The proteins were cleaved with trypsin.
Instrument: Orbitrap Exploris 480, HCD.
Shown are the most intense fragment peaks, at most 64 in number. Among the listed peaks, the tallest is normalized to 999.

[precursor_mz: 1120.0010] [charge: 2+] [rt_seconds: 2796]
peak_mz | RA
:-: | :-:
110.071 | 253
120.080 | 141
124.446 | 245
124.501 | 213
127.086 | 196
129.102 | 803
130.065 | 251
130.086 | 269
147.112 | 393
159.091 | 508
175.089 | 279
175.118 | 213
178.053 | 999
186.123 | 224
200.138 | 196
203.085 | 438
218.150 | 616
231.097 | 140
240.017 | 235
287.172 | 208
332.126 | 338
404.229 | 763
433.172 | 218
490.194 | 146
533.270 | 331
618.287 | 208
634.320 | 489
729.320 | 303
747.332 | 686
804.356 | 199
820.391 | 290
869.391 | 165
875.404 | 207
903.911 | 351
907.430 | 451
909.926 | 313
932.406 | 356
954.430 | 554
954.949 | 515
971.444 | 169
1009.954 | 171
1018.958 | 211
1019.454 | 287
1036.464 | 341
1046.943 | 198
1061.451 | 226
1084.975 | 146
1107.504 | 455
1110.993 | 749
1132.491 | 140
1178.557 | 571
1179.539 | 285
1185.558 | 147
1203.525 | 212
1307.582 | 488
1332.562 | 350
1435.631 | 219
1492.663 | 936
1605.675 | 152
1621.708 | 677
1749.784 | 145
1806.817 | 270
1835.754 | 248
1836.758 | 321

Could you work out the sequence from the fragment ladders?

Precursor m/z = 1120.0010, charge = 2+, neutral mass = 2237.987 Da.

The y ladder begins at 19.018 (water plus a proton) and is read from the C-terminus:
y1 147.112: +128.094 = K
y2 218.150: +71.038 = A
y3 404.229: +186.079 = W
y4 533.270: +129.041 = E
y5 634.320: +101.050 = T
y6 820.391: +186.071 = W
y7 907.430: +87.039 = S
y8 1036.464: +129.034 = E
y9 1107.504: +71.040 = A
y10 1178.557: +71.053 = A
y11 1307.582: +129.025 = E
y12 1435.631: +128.049 = Q
y13 1492.663: +57.032 = G
y14 1621.708: +129.045 = E
y15 1749.784: +128.076 = K
y16 1806.817: +57.033 = G
What remains between the final y ion and the whole peptide (MH+)? 432.18 = a stretch of undetermined residues

b-ion series, N-terminus onward, starting at 1.007 (a proton):
b2 203.085: +202.078 = a gap that fits A + M, or D + S, or T + T (order open)
b3 332.126: +129.041 = E
b4 433.172: +101.046 = T
b5 490.194: +57.022 = G
b6 618.287: +128.093 = K
b7 747.332: +129.045 = E
b8 804.356: +57.024 = G
b9 932.406: +128.050 = Q
b10 1061.451: +129.045 = E
b11 1132.491: +71.040 = A
b12 1203.525: +71.034 = A
b13 1332.562: +129.037 = E
b15 1605.675: +273.113 = a gap that fits C(+57.02) + L/I, or S + W (order open)
b17 1835.754: +230.079 = a gap that fits E + T (order open)
From the final b ion to the whole peptide (MH+ minus water): 385.23 = a stretch of undetermined residues

Reading, N- to C-terminus: (202.078 Da)ETGKEGQEAAESWTEWAK (unresolved stretches are given as masses).

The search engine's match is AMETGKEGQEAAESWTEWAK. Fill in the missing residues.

202.078 Da is AM, whose residues add up to 202.078.
The whole peptide comes to 2237.990 Da, against 2237.987 measured.

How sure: almost certain
Annotated peaks: 129.102 is y1-18 | 130.086 is y1-17 | 147.112 is y1 | 159.091 is imm. W | 175.089 is a2 | 186.123 is internal GK | 200.138 is y2-18 | 203.085 is b2 | 218.150 is y2 | 231.097 is internal ET | 287.172 is internal TGK | 332.126 is b3 | 404.229 is y3 | 433.172 is b4 | 490.194 is b5 | 533.270 is y4 | 618.287 is b6 | 634.320 is y5 | 729.320 is b7-18 | 747.332 is b7 | 804.356 is b8 | 820.391 is y6 | 875.404 is y15^2+ | 903.911 is y16^2+ | 907.430 is y7 | 932.406 is b9 | 954.430 is y17^2+ | 1009.954 is y18-18^2+ | 1018.958 is y18^2+ | 1019.454 is y8-17 | 1036.464 is y8 | 1046.943 is b19^2+ | 1061.451 is b10 | 1107.504 is y9 | 1110.993 is p-18^2+ | 1132.491 is b11 | 1178.557 is y10 | 1203.525 is b12 | 1307.582 is y11 | 1332.562 is b13 | 1435.631 is y12 | 1492.663 is y13 | 1605.675 is b15 | 1621.708 is y14 | 1749.784 is y15 | 1806.817 is y16 | 1835.754 is b17 | 1836.758 is b17 isotope